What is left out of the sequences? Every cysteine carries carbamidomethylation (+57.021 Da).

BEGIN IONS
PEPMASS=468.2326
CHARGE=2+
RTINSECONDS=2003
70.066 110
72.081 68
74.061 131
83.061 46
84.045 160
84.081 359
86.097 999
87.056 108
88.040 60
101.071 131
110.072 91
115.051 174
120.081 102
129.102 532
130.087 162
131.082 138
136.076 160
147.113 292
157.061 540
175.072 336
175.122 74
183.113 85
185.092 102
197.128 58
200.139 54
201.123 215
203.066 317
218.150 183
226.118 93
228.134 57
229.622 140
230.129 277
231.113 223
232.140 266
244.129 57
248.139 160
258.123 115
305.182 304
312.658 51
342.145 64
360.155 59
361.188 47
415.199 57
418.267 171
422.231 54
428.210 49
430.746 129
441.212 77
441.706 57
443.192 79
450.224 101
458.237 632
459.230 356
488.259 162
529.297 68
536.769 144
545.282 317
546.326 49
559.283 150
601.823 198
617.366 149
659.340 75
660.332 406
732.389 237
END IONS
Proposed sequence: QFTTPEGR (very high, 99%)
Formula: C40H62N12O14
Calculated mass: 934.4508 Da
Share of listed intensity explained: 27%
Backbone bonds with an ion: 5 of 7
Order taken from the database: Q1-F2, P5-E6
Peak annotations:
immonium P: 70.066
immonium T: 74.061
immonium E-H2O: 84.045
a1: 101.071
immonium F: 120.081
y1: 175.122
y4(2+): 229.622
y2: 232.140
a2: 248.139
b2-H2O: 258.123
b3-NH3: 360.155
y4-NH3: 441.212
y4: 458.237
parent-H2O(2+): 459.230
y5: 559.283
y6: 660.332
Likely interfering peptide: SDLNDKDAQLSAK, charge 3, m/z 468.90; its peaks: y1 147.113, b2 203.066, y2 218.150, y3 305.182, y4 418.267, y5 546.326, y6 617.366, y7 732.389

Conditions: Sampled organism(s): Segatella baroniae B14. Recorded for this sample: strain: B14; material: cells; medium: M2-B. Digestion: trypsin. The spectra come from Q Exactive HF, and fragmentation was by HCD.